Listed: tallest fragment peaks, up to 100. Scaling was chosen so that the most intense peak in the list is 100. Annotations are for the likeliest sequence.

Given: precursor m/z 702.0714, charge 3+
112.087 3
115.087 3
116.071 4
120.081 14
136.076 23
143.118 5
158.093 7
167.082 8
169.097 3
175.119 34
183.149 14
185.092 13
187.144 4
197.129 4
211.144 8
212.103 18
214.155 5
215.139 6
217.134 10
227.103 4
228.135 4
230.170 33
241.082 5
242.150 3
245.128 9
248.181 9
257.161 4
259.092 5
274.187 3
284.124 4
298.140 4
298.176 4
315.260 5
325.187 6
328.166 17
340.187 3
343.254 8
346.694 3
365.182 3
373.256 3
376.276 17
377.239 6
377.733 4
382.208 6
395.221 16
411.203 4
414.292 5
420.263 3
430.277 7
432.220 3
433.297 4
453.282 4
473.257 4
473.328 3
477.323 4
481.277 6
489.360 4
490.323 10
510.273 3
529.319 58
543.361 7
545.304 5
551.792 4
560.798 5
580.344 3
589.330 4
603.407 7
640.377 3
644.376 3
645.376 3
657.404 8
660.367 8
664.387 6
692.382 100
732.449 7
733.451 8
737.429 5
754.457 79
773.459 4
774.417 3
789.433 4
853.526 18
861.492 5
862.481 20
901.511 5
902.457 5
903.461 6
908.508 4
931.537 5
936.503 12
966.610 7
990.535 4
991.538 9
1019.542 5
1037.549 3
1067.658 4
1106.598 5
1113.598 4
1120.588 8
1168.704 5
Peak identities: 112.087 = R-NH3 immonium | 120.081 = F immonium | 136.076 = Y immonium | 158.093 = y1-NH3 | 175.119 = y1 | 187.144 = int TL-CO | 197.129 = int VP | 212.103 = int PN | 215.139 = int TL | 217.134 = int PF-CO | 228.135 = int NL | 230.170 = cleaved tag | 245.128 = int PF | 257.161 = y2-NH3 | 274.187 = y2 | 315.260 = a1 | 325.187 = int PNL | 343.254 = b1 | 373.256 = y3 | 377.733 = y7++ | 382.208 = int PNLG | 414.292 = b2 | 430.277 = y4 | 481.277 = int PNLGV | 529.319 = b3 | 543.361 = y5 | 580.344 = int PNLGVV | 640.377 = y6-NH3 | 657.404 = y6 | 664.387 = a4 | 692.382 = b4 | 737.429 = y7-NH3 | 754.457 = y7 | 789.433 = b5 | 853.526 = y8 | 908.508 = a6 | 936.503 = b6 | 966.610 = y9 | 1019.542 = b7-H2O | 1037.549 = b7 | 1067.658 = y10 | 1120.588 = b8-H2O | 1168.704 = y11
Hits:
1. [TMT6plex]-IADYPFTTLVPNLGVVR, 99%
Formula: C96[13C]4H159N22[15N]O26; Calculated mass: 2103.1931 Da; Precursor mass error: -0.4 ppm; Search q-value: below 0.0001; Taxon: Synechococcus elongatus; Precursor neutral mass: 2103.192 Da; Stretches of unproven order: none
Apparently also in the isolation window: [TMT6plex]-FLLEEEPLEEVLQER/3 at m/z 701.38, with 432.220 = y3 | 490.323 = b2 | 545.304 = y4 | 603.407 = b3 | 644.376 = y5 | 732.449 = b4 | 861.492 = b5 | 902.457 = y7 | 990.535 = b6

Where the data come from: Taxon: Synechococcus elongatus PCC 7942 = FACHB-805. Proteomic analysis of a Synechococcus elongatus PCC 7942 strain engineered for inducible sucrose secretion, to see how sucrose export changes the proteome. Samples were TMT-labelled and pooled, so the single run holds several conditions mixed together. Sample conditions: strain: PCC 7942. The sample was digested using trypsin. These spectra were measured on Q Exactive HF.